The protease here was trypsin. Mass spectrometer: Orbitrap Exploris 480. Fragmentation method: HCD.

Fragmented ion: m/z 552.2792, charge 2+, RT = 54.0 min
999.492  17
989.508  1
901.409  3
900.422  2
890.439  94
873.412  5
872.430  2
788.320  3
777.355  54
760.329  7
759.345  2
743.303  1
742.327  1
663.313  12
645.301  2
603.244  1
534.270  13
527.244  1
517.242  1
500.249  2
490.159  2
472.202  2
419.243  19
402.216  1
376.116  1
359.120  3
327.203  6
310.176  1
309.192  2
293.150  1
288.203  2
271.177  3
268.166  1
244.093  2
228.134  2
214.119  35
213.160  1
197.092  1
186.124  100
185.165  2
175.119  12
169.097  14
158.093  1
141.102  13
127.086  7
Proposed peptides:
1) NVLNEDMIR: confident, 99%
PTMs: none
Elemental formula: C45H78N14O16S
Mass error: -0.2 ppm
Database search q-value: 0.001
Termini: one end was not made by the enzyme
Peak assignments:
999.492  17 [?]
989.508  1 [y8]
901.409  3 [?]
900.422  2 [?]
890.439  94 [y7]
873.412  5 [y7-NH3]
872.430  2 [y7-H2O]
788.320  3 [?]
777.355  54 [y6]
760.329  7 [y6-NH3]
759.345  2 [y6-H2O]
743.303  1 [?]
742.327  1 [?]
663.313  12 [y5]
645.301  2 [y5-H2O]
603.244  1 [?]
534.270  13 [y4]
527.244  1 [?]
517.242  1 [y4-NH3]
500.249  2 [?]
490.159  2 [internal NEDM]
472.202  2 [internal LNED]
419.243  19 [y3]
402.216  1 [y3-NH3]
376.116  1 [internal EDM]
359.120  3 [internal NED]
327.203  6 [b3]
310.176  1 [b3-NH3]
309.192  2 [b3-H2O]
293.150  1 [?]
288.203  2 [y2]
271.177  3 [y2-NH3]
268.166  1 [?]
244.093  2 [internal NE]
228.134  2 [internal LN]
214.119  35 [b2]
213.160  1 [internal VL]
197.092  1 [b2-NH3]
186.124  100 [a2]
185.165  2 [internal VL-CO]
175.119  12 [y1]
169.097  14 [?]
158.093  1 [y1-NH3]
141.102  13 [?]
127.086  7 [?]